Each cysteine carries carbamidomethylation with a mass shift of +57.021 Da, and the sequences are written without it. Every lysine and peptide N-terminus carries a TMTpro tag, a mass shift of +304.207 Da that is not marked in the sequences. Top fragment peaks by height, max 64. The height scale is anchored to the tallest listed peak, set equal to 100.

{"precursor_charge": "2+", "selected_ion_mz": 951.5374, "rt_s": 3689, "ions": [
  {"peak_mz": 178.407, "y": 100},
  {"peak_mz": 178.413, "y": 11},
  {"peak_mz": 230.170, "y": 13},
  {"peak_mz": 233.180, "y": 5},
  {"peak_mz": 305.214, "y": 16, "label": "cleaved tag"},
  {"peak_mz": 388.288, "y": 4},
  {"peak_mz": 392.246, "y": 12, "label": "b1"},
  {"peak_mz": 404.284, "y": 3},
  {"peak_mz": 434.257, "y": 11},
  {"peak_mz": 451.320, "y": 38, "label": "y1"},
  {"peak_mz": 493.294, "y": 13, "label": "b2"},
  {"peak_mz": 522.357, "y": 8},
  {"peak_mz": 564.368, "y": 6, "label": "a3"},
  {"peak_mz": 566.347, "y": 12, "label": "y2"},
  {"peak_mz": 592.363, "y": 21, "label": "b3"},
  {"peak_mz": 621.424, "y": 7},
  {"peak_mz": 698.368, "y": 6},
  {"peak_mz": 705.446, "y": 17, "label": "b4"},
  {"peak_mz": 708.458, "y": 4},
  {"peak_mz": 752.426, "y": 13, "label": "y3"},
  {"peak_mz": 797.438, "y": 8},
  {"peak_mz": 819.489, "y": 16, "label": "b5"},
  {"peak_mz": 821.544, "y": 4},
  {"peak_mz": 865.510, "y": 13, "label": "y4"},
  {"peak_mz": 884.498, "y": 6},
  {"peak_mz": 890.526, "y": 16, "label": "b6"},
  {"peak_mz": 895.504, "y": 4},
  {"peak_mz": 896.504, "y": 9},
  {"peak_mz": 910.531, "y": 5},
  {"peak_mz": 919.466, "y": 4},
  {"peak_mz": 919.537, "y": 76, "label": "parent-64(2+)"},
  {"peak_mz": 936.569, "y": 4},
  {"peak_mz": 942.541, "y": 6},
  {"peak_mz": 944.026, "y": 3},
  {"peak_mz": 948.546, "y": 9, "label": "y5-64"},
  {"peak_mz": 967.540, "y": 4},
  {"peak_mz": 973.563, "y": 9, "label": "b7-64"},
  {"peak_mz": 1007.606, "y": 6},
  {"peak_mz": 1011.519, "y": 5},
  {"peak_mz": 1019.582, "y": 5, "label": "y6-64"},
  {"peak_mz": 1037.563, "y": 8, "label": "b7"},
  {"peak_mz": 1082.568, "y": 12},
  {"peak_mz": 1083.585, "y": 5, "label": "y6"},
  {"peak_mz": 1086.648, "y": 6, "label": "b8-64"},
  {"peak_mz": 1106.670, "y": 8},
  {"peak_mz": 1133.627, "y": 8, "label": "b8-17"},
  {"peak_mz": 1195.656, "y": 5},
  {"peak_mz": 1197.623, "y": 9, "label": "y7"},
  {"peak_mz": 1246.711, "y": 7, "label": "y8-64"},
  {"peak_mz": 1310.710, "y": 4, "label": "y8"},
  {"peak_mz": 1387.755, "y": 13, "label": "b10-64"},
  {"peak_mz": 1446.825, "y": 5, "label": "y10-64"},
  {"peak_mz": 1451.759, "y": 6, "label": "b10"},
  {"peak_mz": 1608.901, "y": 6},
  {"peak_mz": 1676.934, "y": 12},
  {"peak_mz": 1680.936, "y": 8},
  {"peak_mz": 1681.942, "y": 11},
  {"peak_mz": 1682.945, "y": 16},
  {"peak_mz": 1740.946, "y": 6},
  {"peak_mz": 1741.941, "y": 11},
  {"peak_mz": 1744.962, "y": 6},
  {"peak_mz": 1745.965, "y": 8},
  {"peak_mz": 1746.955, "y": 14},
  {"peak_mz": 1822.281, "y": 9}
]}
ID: STVINAM[+15.9949]LWDK (99%)
Modifications: oxidation on M7
Precursor error: +1.3 ppm
Share of listed intensity explained: 49%
Bonds covered: 10 of 10
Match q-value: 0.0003
Source protein: Mitofusin-2 (MFN2, O95140)
Residues: 110-120
Neutral mass: 1901.060 Da

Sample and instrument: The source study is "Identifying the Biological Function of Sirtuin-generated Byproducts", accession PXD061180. organism=Homo sapiens. The study asks whether O-acetyl-ADP-ribose, a byproduct of sirtuin deacetylation, and related metabolites bind proteins. HCT116 cell lysates were treated with water or each metabolite, heated over a temperature gradient, and the soluble proteome was quantified in one TMTpro multiplex using a proteome integral solubility (PISA) assay. The runs are basic reversed-phase fractions of that single multiplex. Recorded for this sample: strain: HCT116; material: cell lysate; extract: soluble fraction after 48-58 °C heat gradient; multiplexed treatments: water control, O-acetyl-ADP-ribose, ADP-ribose, nicotinamide, NAD, AMP (1 mM each). Enzymatic digestion was performed using trypsin. Fragmentation by HCD; spectra measured on Orbitrap Fusion Lumos.